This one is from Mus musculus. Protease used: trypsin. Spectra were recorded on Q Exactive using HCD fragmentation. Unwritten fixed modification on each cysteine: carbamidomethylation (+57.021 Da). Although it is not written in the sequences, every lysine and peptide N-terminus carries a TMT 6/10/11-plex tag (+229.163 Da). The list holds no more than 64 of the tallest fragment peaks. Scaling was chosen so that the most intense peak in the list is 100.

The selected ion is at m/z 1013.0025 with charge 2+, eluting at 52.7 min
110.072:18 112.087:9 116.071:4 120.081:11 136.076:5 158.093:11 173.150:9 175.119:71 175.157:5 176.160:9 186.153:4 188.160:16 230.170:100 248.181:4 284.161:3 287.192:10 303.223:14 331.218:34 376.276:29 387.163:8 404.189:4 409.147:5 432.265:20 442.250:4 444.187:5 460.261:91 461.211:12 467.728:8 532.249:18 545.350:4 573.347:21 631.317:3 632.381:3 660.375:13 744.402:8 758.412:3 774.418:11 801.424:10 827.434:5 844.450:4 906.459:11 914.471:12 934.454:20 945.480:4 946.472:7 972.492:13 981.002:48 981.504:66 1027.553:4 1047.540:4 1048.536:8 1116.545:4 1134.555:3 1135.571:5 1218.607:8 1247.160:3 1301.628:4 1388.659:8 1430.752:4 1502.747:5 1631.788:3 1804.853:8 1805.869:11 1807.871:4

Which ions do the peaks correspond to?
- y1 +R, 175.119
- y3 +ND, 404.189
- y4 +G, 461.211
- y5 +A, 532.249
- y6 +V, 631.317
- y7 +L, 744.402
- b1 +T, 331.218
- b2 +E, 460.261
- b3 +L, 573.347
- b4 +S, 660.375
- b5 +N, 774.418
- b6 +C, 934.454
- b7 +I, 1047.540
- b8 +S, 1134.555
- y1-17, 158.093
- y3-17, 387.163
- y4-17, 444.187
- y8-64, 827.434
- y9-64, 914.471
- y10-64, 1027.553
- y12-64, 1301.628
- y13-64, 1388.659
- b2-18, 442.250
- b8-18, 1116.545
- a1, 303.223
- a2, 432.265
- a3, 545.350
- a4, 632.381
- a6, 906.459
- p-64^2, 981.002
- Imm-R-17, 112.087
- intact tag, 230.170
- p-64^2 13C, 981.504

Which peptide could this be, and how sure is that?
TELSNCISM(+15.99)LVAGNDR
Estimated probability: 99%
Next best: n/a